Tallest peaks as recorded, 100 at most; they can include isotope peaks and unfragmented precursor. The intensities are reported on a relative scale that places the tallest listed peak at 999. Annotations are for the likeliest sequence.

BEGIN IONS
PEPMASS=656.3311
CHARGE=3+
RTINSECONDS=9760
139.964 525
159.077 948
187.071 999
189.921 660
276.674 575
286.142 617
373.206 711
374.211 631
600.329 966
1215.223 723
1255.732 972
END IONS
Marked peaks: b2 = 187.071; y5 = 600.329; a2 = 159.077; y3 = 373.206; b3 = 286.142
Interpretation: DAVAQYTLEQTFLNPEK
Confidence: strong
Elemental formula: C88H135N21O30
Calculated monoisotopic mass: 1965.9684 Da
Explained intensity: 51%
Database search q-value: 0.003
Protein: VWFA domain-containing protein (LOC112285653, A0A2K1K686)
Location: 34-50
Taxon: Physcomitrium patens

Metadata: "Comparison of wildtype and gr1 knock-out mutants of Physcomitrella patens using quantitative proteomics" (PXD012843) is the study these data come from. organism=Physcomitrium patens. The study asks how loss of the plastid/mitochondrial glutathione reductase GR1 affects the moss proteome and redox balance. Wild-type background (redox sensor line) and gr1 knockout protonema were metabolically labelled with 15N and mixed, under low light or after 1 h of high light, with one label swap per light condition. 15N metabolic labelling of protonema, mill homogenisation, SDS extraction, FASP tryptic digestion; nanoLC C18 50 cm gradient on Q Exactive Plus, positive mode, top-12 HCD data-dependent acquisition. The sample: material: protonema; treatment: high light; time: 1 h; mixed genotypes: wild type background (plastid roGFP2 sensor line) and gr1 knockout. Proteolytic enzyme: trypsin. Fragmentation was carried out by HCD.